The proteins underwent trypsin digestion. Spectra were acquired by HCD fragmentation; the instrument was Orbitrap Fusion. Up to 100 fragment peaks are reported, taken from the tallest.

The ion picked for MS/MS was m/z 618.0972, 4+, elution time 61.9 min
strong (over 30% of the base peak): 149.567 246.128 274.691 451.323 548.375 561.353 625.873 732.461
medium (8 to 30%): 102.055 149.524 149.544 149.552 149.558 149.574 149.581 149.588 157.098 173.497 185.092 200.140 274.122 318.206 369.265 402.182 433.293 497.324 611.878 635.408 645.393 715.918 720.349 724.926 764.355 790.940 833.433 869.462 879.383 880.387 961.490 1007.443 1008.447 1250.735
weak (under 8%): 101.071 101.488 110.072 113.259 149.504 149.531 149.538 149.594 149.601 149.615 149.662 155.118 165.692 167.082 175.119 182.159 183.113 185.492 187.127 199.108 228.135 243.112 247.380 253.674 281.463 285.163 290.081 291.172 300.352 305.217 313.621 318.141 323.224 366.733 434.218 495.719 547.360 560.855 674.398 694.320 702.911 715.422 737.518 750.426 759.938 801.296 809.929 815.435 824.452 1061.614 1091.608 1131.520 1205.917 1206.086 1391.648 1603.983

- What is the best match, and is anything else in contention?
  [+304.2071]-K[+304.2071]QQQEPTC[+57.0215]EPSPK[+304.2071]
Match probability: 99%
Not ruled out: -

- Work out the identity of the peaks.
  625.873: b5++
548.375: y2
274.691: y2++
561.353: b4++
451.323: y1
732.461: y4
497.324: b3++
433.293: b2++
157.098: internal-PS-CO
869.462: b9++
724.926: b7++
635.408: y3
369.265: b1++
185.092: internal-PS
715.918: b7-H2O++
102.055: immonium E
1250.735: b5
318.206: y3++
290.081: internal-C[+57.0215]E
101.071: immonium Q
674.398: b6++
305.217: cleaved tag
366.733: y4++
199.108: internal-PT
737.518: b1
167.082: internal-PS-H2O

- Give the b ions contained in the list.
  b1, b2, b3, b4, b5, b6, b7 and b9.